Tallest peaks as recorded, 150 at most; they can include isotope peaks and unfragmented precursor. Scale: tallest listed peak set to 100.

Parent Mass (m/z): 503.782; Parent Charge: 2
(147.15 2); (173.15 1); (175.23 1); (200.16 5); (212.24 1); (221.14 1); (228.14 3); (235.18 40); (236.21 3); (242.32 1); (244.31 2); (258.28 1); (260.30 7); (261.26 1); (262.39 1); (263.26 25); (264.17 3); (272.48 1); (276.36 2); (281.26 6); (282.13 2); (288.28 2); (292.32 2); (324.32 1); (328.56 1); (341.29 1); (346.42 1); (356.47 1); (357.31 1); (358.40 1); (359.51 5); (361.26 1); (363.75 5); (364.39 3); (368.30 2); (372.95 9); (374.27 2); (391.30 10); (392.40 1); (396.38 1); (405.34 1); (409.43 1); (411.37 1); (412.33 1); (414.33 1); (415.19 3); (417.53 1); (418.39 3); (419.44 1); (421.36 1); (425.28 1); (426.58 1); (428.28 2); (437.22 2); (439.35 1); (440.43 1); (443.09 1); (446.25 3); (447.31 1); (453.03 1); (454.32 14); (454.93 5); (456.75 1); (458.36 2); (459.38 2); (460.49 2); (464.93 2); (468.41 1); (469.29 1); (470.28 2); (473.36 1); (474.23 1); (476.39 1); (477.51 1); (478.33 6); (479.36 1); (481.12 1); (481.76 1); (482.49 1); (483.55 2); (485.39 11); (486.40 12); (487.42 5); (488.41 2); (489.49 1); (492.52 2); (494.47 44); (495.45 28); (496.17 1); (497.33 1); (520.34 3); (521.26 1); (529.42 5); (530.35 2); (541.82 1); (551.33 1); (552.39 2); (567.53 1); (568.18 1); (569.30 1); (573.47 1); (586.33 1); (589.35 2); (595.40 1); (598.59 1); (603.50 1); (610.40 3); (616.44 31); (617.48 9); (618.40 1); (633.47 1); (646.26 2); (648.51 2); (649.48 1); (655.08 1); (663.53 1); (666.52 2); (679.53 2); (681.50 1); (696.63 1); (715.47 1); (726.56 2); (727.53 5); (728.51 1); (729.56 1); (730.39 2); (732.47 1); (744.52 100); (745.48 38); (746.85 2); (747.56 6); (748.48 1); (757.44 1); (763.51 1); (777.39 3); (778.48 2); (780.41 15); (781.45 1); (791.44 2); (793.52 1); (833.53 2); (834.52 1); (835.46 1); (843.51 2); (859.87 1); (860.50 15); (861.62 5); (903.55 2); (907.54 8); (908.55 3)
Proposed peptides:
* VYQEQVLK: 0.99
PTMs: none | Intensity explained: 59% | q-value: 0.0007
Annotated peaks: y1 at 147.15 | a2 at 235.18 | y2 at 260.30 | b2 at 263.26 | y6++ at 372.95 | b3 at 391.30 | b3 iso1 at 392.40 | y7++ at 454.32 | parent-H2O++ at 494.47 | b4 at 520.34 | b4 iso1 at 521.26 | y5 at 616.44 | y5 iso1 at 617.48 | b5 at 648.51 | b5 iso1 at 649.48 | y6-H2O at 726.56 | y6-NH3 at 727.53 | y6-NH3 iso1 at 728.51 | b6-NH3 at 730.39 | y6 at 744.52 | y6 iso1 at 745.48 | b6 at 747.56 | b6 iso1 at 748.48 | b7-NH3 at 843.51 | b7 at 860.50 | b7 iso1 at 861.62 | y7 at 907.54 | y7 iso1 at 908.55

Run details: Organisms in this study: Bathymodiolus thermophilus and Bathymodiolus azoricus. Recorded for this sample: material: gill tissue. Proteins were digested with trypsin. Fragment m/z values are accurate only to about 0.5.